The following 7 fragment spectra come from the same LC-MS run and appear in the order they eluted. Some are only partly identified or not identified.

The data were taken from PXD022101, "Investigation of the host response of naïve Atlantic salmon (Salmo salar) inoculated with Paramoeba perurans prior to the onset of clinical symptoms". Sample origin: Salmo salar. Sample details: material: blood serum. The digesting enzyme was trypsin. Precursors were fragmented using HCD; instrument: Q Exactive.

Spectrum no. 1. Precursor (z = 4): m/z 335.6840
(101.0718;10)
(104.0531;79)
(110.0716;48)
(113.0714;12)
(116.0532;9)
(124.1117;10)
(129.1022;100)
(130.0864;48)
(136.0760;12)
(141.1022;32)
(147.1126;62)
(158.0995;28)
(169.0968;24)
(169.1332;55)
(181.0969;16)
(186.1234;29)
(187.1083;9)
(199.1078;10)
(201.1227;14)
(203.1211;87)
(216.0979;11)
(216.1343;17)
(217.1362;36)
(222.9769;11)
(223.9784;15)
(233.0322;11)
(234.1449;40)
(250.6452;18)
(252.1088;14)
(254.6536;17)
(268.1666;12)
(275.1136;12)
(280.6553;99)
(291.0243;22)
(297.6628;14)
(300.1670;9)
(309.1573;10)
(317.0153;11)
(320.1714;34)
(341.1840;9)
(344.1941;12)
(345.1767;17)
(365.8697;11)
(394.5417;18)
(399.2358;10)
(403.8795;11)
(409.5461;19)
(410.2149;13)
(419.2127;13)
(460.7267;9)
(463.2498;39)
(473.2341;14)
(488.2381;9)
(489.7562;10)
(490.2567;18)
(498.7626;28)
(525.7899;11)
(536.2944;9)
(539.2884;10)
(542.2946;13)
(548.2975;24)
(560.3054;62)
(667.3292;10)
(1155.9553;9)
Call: IMVK(cam)NHPTQSK - 40%; alternatively IMVKNH(cam)PTQSK - 30%; alternatively (cam)-IMVKNHPTQSK - 5%
The peaks do not settle the modification site.
Peaks accounted for (first sequence):
mz,ion
101.0718,imm. Q
104.0531,imm. M
110.0716,imm. H
129.1022,y1-18
130.0864,y1-17
147.1126,y1
181.0969,internal PT-18
199.1078,internal PT
216.0979,internal QS
216.1343,y2-18
217.1362,a2
234.1449,y2
252.1088,internal NH
280.6553,y5(2+)
300.1670,internal K(cam)N
344.1941,b3
345.1767,y3-17
365.8697,y9(3+)
399.2358,internal VK(cam)N
409.5461,y10(3+)
463.2498,y4
489.7562,b8(2+)
490.2567,y8-17(2+)
498.7626,y8(2+)
536.2944,internal VK(cam)NH
539.2884,y9-18(2+)
542.2946,y5-18
548.2975,y9(2+)
560.3054,y5

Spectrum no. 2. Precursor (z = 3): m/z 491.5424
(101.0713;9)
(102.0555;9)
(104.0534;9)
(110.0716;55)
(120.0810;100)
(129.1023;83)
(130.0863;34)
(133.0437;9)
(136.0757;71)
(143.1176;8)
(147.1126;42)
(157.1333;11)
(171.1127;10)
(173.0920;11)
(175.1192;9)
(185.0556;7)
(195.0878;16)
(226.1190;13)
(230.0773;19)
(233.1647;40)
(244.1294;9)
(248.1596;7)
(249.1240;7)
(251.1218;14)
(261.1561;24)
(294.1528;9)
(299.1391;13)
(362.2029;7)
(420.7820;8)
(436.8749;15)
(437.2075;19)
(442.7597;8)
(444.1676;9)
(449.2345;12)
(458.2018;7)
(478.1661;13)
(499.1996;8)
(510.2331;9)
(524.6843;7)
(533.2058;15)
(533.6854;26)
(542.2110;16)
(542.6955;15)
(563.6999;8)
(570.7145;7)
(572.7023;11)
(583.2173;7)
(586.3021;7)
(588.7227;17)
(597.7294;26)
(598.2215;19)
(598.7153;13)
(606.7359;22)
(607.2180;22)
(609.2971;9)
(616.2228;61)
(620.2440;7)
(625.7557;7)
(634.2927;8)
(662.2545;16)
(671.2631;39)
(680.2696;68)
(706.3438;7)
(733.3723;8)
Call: IFEC(cam)AVEHSAGSK + a calcium ion in place of two protons (+37.947 Da) (site open) - 90%
Peaks accounted for:
mz,ion
102.0555,imm. E
110.0716,imm. H
120.0810,imm. F
129.1023,y1-18
130.0863,y1-17
133.0437,imm. C(cam)
143.1176,internal AV-28
147.1126,y1
171.1127,internal AV
173.0920,y4-17(2+)
233.1647,a2
261.1561,b2
362.2029,y4
449.2345,y5
533.2058,y10-18(2+)
542.2110,y10(2+)
586.3021,y6
597.7294,y11-18(2+)
598.2215,y11-17(2+)
606.7359,y11(2+)
620.2440,b11(2+)
671.2631,y12-18(2+)
680.2696,y12(2+)

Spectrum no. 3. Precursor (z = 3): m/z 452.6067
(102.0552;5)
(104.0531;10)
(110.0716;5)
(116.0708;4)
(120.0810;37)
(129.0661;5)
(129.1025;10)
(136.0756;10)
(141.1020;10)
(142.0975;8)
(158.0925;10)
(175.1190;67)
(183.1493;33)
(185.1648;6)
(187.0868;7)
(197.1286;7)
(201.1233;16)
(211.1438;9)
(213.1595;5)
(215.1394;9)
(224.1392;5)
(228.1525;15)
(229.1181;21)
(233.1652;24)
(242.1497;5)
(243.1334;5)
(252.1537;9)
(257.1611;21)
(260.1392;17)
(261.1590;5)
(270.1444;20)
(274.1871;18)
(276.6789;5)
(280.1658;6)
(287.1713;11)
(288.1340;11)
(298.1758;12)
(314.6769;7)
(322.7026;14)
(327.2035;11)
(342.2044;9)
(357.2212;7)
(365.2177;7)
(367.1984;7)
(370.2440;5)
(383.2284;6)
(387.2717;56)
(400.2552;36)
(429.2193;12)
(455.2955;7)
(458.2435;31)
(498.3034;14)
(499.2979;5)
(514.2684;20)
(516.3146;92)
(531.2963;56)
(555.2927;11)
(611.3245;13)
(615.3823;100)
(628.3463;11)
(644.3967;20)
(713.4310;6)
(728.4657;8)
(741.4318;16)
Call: TK(cam)LMPIVEIVR - 50%; alternatively (cam)-TKLMPIVEIVR - 20%
The peaks do not settle the modification site.
Peaks accounted for (first sequence):
mz,ion
102.0552,imm. E
104.0531,imm. M
158.0925,y1-17
175.1190,y1
183.1493,internal PI-28
185.1648,internal IV-28
201.1233,internal VE-28
211.1438,internal PI
213.1595,internal IV
215.1394,internal EI-28
229.1181,internal VE
243.1334,internal EI
257.1611,y2-17
270.1444,b2-17
274.1871,y2
287.1713,b2
314.6769,b5(2+)
342.2044,internal IVE
357.2212,y9(3+)
370.2440,y3-17
383.2284,b3-17
387.2717,y3
400.2552,b3
498.3034,y4-18
514.2684,b4-17
516.3146,y4
531.2963,b4
611.3245,b5-17
615.3823,y5
628.3463,b5
728.4657,y6
741.4318,b6

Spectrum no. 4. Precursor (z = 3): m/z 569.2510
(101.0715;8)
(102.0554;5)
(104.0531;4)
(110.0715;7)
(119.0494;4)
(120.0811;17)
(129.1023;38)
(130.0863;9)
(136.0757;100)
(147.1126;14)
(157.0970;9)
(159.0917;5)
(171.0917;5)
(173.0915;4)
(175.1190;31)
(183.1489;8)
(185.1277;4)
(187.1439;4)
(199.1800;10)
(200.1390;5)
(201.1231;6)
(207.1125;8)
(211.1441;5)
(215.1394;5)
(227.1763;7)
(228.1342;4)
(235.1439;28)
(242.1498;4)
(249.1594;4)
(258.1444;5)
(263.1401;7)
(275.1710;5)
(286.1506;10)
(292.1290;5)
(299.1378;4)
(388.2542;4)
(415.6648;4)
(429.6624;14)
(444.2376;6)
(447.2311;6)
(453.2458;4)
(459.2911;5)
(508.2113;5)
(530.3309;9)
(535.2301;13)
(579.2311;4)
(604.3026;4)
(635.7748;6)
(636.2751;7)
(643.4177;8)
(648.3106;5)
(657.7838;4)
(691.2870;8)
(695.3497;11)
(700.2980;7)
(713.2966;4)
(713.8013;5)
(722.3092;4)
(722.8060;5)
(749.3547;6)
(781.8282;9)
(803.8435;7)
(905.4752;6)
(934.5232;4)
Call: VYEIGEEVTLAC(cam)ER + a calcium ion in place of two protons (+37.947 Da) (site open) - 90%
Protein's organism: Salmo salar
Peaks accounted for:
mz,ion
102.0554,imm. E
136.0757,imm. Y
175.1190,y1
235.1439,a2
263.1401,b2
286.1506,y2-18
508.2113,y8(2+)
535.2301,y4
648.3106,y5
657.7838,y11(2+)
713.2966,y12-18(2+)
713.8013,y12-17(2+)
722.3092,y12(2+)
722.8060,y12(2+) M+1
749.3547,y6
803.8435,y13(2+)

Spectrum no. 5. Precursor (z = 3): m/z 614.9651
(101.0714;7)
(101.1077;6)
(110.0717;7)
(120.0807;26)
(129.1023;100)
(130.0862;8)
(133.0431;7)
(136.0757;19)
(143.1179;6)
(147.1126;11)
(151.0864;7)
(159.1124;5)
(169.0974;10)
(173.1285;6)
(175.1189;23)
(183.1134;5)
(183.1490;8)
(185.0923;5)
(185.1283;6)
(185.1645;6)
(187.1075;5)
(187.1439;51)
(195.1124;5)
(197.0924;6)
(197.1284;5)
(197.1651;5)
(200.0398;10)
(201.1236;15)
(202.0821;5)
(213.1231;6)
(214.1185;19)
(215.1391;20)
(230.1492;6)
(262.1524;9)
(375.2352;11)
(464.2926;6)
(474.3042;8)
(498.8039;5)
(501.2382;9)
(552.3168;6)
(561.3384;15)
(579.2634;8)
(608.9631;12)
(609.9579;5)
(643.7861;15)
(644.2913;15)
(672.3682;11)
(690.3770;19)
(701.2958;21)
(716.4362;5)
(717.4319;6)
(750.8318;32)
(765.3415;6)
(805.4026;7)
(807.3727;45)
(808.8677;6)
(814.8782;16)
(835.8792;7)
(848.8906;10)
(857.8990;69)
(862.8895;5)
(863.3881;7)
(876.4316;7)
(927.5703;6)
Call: KTLVDEVC(cam)ADESVLSR, carrying a sodium ion in place of a proton (+21.982 Da) at an undetermined site - 90%
Peaks accounted for:
mz,ion
101.1077,a1
133.0431,imm. C(cam)
175.1189,y1
213.1231,b2-17
230.1492,b2
262.1524,y2
375.2352,y3
474.3042,y4
561.3384,y5
608.9631,p-18(3+)
643.7861,y11(2+)
644.2913,y11(2+) M+1
672.3682,y6-18
690.3770,y6
701.2958,y12(2+)
750.8318,y13(2+)
805.4026,y7
807.3727,y14(2+)
848.8906,y15-18(2+)
857.8990,y15(2+)
876.4316,y8

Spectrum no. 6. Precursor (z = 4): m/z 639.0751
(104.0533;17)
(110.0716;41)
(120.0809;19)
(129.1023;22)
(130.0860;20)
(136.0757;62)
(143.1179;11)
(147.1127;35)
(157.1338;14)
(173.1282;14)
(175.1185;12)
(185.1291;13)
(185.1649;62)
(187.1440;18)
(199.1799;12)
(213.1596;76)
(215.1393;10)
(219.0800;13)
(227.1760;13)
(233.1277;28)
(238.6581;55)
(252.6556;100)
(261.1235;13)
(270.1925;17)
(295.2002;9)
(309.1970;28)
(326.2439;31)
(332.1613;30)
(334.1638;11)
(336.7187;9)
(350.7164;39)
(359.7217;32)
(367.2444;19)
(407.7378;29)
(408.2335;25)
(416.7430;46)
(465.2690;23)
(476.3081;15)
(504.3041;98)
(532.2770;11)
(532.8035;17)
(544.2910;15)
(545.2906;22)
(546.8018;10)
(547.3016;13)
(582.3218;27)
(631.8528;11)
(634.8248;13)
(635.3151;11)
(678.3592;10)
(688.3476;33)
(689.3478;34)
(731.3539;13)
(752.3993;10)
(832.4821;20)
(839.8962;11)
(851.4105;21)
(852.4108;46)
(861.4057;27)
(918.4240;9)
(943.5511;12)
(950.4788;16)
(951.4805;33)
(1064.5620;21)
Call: unidentified

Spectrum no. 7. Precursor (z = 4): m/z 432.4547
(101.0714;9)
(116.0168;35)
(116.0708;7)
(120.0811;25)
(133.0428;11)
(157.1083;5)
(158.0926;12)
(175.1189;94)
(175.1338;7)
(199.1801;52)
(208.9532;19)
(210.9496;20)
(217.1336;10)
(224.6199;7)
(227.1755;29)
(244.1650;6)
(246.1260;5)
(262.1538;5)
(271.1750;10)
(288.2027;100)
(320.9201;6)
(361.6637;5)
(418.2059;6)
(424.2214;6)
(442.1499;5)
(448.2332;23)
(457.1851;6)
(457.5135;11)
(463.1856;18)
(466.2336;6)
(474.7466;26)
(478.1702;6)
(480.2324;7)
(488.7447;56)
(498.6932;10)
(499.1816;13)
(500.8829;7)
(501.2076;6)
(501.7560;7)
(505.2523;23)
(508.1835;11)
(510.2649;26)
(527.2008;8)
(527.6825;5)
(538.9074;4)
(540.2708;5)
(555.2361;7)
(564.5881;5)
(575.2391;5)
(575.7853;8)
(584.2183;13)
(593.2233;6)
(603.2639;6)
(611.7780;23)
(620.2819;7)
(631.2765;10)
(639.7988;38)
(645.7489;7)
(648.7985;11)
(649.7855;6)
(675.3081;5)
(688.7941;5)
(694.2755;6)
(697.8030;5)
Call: LLLPFQPEMDGC(cam)IR and a calcium ion in place of two protons (+37.947 Da), position not fixed by the fragments - 90%
Protein's organism: Salmo salar
Peaks accounted for:
mz,ion
101.0714,imm. Q
120.0811,imm. F
133.0428,imm. C(cam)
157.1083,y1-18
158.0926,y1-17
175.1189,y1
199.1801,a2
224.6199,y3(2+)
227.1755,b2
271.1750,y2-17
288.2027,y2
448.2332,y3
499.1816,y8-18(2+)
505.2523,y4
508.1835,y8(2+)
620.2819,y5
645.7489,y10(2+)
694.2755,y11(2+)